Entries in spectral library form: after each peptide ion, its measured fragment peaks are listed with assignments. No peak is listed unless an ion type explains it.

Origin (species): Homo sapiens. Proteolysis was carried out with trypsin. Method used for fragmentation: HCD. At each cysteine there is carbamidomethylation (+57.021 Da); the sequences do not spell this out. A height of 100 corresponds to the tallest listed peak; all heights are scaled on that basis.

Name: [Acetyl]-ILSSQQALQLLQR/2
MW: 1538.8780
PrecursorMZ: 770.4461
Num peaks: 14
128.1074 100 a1
175.1183 43 y1
241.1917 72 a2
251.1752 18 b2-H2O
269.1864 19 b2
303.1778 17 y2
338.2079 15 b3-H2O
356.2189 14 b3
416.2624 16 y3
529.3466 20 y4
657.4073 15 y5
841.5258 52 y7
969.5801 53 y8
1271.7147 70 y11
ID confidence: 99%

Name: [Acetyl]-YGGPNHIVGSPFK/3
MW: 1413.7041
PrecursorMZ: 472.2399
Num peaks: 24
110.0711 36 immonium H
120.0809 10 immonium F
129.1021 21 y1-H2O
130.0863 15 y1-NH3
136.0757 38 immonium Y
147.1127 30 y1
178.0862 100 a1
185.1647 58 int(IV-CO)
213.1597 17 int(IV)
235.1084 11 a2
245.0925 15 b2-H2O
263.1033 8 b2
294.1817 8 y2
334.6432 23 b6 2+
391.2329 26 y3
535.2869 20 y5
548.3022 11 y10 2+
576.8116 14 y11 2+
596.8068 9 y12-NH3 2+
605.3224 29 y12 2+
634.3563 36 y6
668.2746 8 b6
747.4393 18 y7
781.3623 6 b7
ID confidence: 99%

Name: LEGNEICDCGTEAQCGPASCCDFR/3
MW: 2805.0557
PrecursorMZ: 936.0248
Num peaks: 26
102.0553 10 immonium E
133.0431 25 immonium C(cam)
155.0817 8 int(GP)
169.0976 7 int(PA)
172.0705 8 int(GN)
175.1195 26 y1
200.1037 8 int(AQ)
215.1394 10 a2
243.1343 25 b2
276.0658 8 int(CD)
301.1172 7 int(EGN)
322.1878 100 y2
414.1983 8 b4
436.0948 19 int(CDC)
497.6955 8 y8-H2O 2+
506.7036 19 y8 2+
526.2206 7 b5-NH3
543.2444 7 b5
597.2466 11 y4
656.3265 8 b6
757.2842 33 y5
844.3094 56 y6
915.3459 25 y7
1012.3940 72 y8
1069.4231 68 y9
1229.4446 47 y10
ID confidence: 99%